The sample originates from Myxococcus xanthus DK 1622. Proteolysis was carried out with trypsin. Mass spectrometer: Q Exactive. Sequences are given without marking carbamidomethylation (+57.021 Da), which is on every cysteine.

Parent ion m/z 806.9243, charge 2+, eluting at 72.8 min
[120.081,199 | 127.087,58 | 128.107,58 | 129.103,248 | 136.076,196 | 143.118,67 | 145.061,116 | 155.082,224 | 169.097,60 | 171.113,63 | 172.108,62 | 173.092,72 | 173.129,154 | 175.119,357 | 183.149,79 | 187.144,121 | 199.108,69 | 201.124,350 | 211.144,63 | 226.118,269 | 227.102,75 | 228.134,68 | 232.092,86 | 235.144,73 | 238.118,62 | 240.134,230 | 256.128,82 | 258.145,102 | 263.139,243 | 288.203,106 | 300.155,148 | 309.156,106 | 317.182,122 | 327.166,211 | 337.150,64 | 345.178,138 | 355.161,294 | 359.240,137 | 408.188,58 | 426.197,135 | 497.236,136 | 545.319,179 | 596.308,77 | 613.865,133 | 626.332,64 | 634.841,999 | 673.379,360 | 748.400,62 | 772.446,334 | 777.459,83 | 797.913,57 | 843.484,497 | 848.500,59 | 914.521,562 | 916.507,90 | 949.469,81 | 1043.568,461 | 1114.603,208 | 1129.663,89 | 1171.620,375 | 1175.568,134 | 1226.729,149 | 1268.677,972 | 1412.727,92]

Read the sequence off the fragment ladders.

Precursor (2+) at m/z 806.9243: neutral mass 1611.834 Da.

y ions: C-terminus first, starting mass water plus a proton (19.018):
y1 175.119: +156.101 = R
y2 288.203: +113.084 = L/I
y3 359.240: +71.037 = A
y4 545.319: +186.079 = W
y5 673.379: +128.060 = Q
y6 772.446: +99.067 = V
y7 843.484: +71.038 = A
y8 914.521: +71.037 = A
y9 1043.568: +129.047 = E
y10 1114.603: +71.035 = A
y11 1171.620: +57.017 = G
y12 1268.677: +97.057 = P
y14 1412.727: +144.050 = maybe G + S; order not shown
Remaining mass between the last y ion and MH+: 200.11 = maybe L/I + S, or T + V; order not shown

We read the b series from the N-terminus, starting from a proton (1.007):
b2 201.124: +200.117 = maybe L/I + S, or T + V; order not shown
b3 258.145: +57.021 = G
b4 345.178: +87.033 = S

Sequence with mass gaps: {200.117}GSPGAEAAVQWALR. Read L as L or I.

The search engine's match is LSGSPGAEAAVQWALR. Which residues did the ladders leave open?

The gap of 200.117 is LS, calculated 200.116.
Calculated mass 1611.837 Da; observed 1611.834 Da.

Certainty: near certain
Peaks accounted for: 127.087 int(PG-CO), 143.118 int(AV-CO), 145.061 int(SG), 155.082 int(PG), 171.113 int(AV), 173.129 a2, 175.119 y1, 201.124 b2, 226.118 int(PGA), 228.134 int(VQ), 232.092 int(SGS), 240.134 b3-H2O, 258.145 b3, 288.203 y2, 317.182 a4, 327.166 b4-H2O, 345.178 b4, 355.161 int(PGAE), 359.240 y3, 426.197 int(PGAEA), 497.236 int(PGAEAA), 545.319 y4, 626.332 y12-NH3^2+, 634.841 y12^2+, 673.379 y5, 772.446 y6, 843.484 y7, 914.521 y8, 1043.568 y9, 1114.603 y10, 1171.620 y11, 1268.677 y12, 1412.727 y14